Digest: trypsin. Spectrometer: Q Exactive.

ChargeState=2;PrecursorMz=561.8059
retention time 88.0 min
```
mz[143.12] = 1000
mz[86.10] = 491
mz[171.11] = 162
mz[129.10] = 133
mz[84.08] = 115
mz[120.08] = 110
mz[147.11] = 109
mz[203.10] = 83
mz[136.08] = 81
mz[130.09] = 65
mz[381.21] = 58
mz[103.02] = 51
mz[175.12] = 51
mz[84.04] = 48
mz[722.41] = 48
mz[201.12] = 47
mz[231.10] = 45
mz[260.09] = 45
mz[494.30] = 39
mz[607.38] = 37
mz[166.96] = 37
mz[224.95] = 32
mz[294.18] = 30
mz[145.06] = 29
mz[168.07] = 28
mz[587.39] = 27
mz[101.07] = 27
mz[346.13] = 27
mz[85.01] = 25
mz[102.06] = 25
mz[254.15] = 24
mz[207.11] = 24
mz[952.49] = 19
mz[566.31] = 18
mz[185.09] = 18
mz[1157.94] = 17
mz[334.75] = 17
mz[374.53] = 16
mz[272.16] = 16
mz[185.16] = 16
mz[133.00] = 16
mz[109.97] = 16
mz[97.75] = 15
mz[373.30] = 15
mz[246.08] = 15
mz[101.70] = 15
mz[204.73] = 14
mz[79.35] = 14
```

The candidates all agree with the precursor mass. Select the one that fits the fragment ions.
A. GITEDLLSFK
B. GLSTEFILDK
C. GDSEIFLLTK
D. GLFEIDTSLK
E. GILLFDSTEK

A, GITEDLLSFK.

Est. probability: 0.99
Assignments:
143.12,a2
86.10,immonium L/I
171.11,b2
129.10,y1-H2O
84.08,immonium K-NH3
120.08,immonium F
147.11,y1
203.10,int TE-CO
130.09,y1-NH3
381.21,y3
84.04,immonium E-H2O
722.41,y6
201.12,int LS
231.10,int TE
494.30,y4
607.38,y5
294.18,y2
346.13,int TED
102.06,immonium E
254.15,b3-H2O
952.49,y8
272.16,b3